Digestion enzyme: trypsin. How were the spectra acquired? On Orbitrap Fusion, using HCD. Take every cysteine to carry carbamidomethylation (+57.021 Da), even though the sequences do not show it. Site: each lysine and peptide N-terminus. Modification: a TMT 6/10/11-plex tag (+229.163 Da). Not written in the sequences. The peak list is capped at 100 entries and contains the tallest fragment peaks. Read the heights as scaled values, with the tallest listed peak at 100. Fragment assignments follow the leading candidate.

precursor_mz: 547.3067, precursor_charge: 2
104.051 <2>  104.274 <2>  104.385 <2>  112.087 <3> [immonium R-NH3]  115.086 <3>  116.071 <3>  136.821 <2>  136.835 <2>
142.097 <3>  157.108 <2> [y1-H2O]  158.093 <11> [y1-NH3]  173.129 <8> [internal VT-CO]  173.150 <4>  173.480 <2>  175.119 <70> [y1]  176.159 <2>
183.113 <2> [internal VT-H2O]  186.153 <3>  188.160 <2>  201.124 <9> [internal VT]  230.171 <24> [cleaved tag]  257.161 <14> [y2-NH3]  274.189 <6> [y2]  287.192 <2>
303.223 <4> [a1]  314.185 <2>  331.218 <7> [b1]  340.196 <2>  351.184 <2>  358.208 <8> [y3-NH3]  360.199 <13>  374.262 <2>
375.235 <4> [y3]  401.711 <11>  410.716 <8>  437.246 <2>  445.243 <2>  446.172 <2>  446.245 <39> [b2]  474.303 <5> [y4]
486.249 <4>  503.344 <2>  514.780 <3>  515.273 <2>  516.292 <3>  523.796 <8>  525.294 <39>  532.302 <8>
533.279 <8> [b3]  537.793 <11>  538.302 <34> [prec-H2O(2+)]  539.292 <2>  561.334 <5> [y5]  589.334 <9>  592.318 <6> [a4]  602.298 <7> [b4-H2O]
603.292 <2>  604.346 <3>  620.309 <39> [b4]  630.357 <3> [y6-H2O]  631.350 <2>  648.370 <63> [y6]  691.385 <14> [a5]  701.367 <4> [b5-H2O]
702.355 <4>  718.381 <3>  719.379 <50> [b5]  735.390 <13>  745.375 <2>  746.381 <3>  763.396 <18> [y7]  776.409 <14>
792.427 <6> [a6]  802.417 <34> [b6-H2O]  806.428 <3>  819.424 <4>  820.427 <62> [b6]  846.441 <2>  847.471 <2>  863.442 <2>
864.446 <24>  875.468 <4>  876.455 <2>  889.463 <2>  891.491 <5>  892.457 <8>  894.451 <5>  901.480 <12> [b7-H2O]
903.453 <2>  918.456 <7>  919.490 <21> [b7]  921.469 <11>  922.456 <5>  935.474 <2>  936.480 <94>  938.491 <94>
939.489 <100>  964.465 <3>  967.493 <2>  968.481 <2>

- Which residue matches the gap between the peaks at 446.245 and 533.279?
  Gap: 87.034 | Match: serine (S) | Residue mass: 87.032

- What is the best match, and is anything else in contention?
  1. TDSSVTVR (0.99)